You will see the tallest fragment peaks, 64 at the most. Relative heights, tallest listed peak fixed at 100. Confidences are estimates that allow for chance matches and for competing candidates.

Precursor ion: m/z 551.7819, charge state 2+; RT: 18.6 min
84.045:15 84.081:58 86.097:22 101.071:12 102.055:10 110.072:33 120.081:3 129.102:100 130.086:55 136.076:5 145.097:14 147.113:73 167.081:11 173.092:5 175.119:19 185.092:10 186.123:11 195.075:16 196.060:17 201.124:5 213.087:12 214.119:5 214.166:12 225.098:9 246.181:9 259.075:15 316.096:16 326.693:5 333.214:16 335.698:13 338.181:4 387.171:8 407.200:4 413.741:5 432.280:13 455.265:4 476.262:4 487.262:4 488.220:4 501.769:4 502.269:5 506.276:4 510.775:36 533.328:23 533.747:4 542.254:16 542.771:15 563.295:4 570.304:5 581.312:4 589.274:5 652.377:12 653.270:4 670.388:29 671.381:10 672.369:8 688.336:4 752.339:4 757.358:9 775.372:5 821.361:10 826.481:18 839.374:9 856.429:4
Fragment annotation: imm(E-H2O) (84.05); imm(K-NH3) (84.08); a1+ (102.06); imm(H) (110.07); y1-H2O+ (129.10); y1-NH3+ (130.09); y1+ (147.11); int(TV) (201.12); b2-CH4SO+ (213.09); y2+ (246.18); b2-H2O+ (259.08); b3-H2O+ (316.10); y6-H2O++ (326.69); y3+ (333.21); y6++ (335.70); int(VHT) (338.18); y8++ (413.74); y4+ (432.28); y9++ (487.26); y5+ (533.33); prec-H2O++ (542.77); y6-H2O+ (652.38); b6-H2O+ (653.27); y6+ (670.39); b7-H2O+ (752.34); y8+ (826.48); b8-H2O+ (839.37)
Best match: EM(+15.99)GVHTVSVK
Certainty: confident
Other candidates: none found
Modified residues: oxidation on M2 | Molecular formula: C46H79N13O16S | Theoretical neutral mass: 1101.5488 Da | Explained intensity: 63% | Bonds covered: 8 of 9 | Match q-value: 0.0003 | From protein: Uncharacterized protein (DPMN_118122, A0A9D4JN80) | Organism: Dreissena polymorpha | Precursor neutral mass: 1101.549 Da | Residues whose order the peaks leave open: G3-V4

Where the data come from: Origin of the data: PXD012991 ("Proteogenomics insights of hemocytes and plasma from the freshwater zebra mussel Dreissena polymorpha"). The material is from Dreissena polymorpha. The digestion used trypsin. Instrument of acquisition: Q Exactive.